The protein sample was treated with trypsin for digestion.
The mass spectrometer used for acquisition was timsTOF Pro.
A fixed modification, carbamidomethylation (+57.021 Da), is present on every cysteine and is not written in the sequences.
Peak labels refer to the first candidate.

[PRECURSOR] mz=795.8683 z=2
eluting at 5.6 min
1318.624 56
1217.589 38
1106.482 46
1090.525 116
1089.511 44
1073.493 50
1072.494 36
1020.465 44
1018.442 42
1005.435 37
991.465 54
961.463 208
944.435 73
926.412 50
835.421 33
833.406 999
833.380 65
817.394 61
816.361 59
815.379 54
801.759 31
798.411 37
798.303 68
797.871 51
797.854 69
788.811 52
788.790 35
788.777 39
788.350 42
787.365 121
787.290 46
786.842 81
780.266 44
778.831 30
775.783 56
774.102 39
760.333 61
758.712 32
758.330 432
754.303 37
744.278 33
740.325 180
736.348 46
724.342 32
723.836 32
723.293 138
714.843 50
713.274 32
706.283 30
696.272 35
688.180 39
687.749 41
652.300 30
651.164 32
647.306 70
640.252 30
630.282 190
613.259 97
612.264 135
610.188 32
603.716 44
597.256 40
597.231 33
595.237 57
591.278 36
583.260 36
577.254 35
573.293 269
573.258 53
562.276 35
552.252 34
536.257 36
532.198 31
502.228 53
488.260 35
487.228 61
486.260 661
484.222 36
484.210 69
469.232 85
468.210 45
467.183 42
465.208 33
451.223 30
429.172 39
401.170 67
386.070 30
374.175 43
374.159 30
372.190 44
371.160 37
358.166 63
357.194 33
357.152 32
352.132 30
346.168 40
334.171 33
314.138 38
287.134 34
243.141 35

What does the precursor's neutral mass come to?
1589.722 Da, which is the difference m/z − 1.00728 multiplied by 2.

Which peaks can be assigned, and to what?
m/z 243.141: y2-H2O
m/z 346.168: a4
m/z 358.166: internal QTQ
m/z 372.190: y3-NH3
m/z 374.159: b4
m/z 469.232: y4-NH3
m/z 484.210: b5-H2O
m/z 486.260: y4
m/z 502.228: b5
m/z 536.257: y9-H2O++
m/z 573.258: internal PYSPQ
m/z 573.293: y5
m/z 612.264: b6-H2O
m/z 613.259: b6-NH3
m/z 630.282: b6
m/z 714.843: y12-H2O++
m/z 723.836: y12++
m/z 724.342: y12++ isotope
m/z 736.348: y6
m/z 740.325: b7-H2O
m/z 758.330: b7
m/z 787.365: p-NH3++
m/z 833.406: y7
m/z 944.435: y8-NH3
m/z 961.463: y8
m/z 1018.442: b9
m/z 1072.494: y9-NH3
m/z 1089.511: y9
m/z 1217.589: y10
m/z 1318.624: y11

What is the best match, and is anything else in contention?
GSQTQQQPYSPQNK - 99%

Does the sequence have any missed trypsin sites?
No, none.

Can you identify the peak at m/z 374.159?
m/z 374.159 is b4: the first 4 residues (GSQT), charge 1+.

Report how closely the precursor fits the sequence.
The expected m/z is 795.8790, making the error -13.4 ppm.